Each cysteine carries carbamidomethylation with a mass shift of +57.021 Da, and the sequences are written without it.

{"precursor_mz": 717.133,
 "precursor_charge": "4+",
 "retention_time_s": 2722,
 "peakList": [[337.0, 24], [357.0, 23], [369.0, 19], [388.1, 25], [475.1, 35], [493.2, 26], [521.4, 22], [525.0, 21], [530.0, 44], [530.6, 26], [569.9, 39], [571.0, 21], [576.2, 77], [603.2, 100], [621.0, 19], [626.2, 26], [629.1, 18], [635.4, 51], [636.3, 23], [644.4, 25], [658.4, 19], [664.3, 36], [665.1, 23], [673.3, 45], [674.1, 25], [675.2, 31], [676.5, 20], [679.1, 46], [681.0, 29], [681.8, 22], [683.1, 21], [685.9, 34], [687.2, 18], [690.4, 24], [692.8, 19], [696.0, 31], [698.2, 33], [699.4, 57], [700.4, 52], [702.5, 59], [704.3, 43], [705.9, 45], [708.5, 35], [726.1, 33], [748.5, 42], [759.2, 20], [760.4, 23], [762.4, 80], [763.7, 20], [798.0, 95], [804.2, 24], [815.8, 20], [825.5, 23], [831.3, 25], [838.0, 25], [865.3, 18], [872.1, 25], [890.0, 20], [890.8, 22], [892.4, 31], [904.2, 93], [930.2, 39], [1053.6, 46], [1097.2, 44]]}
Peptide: AALHVVSKPVQEVHPDVPMASPNVSTR (90%)
Mods: none
Chemical formula: C125H205N37O38S
Calculated monoisotopic mass: 2864.4967 Da
Cleavages seen: 8 of 26
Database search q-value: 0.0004
Precursor neutral mass: 2864.503 Da
Order not fixed by the main ion series: A1-V6, S7-E12, V13-H14, P15-V17, P18-M19, N23-R27
Identified fragments: {"y5": 576.2, "b17^3": 603.2, "y6": 673.3, "y6 isotope": 674.1, "y13^2": 685.9, "b14^2": 748.5, "y21^3": 759.2, "y7": 760.4, "y15^2": 804.2, "y8": 831.3, "b17^2": 904.2, "b20^2": 1053.6, "b21^2": 1097.2}

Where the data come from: The proteins underwent trypsin digestion. Fragmentation mode: CID. Fragments were measured at unit resolution, so match them within 0.5 m/z.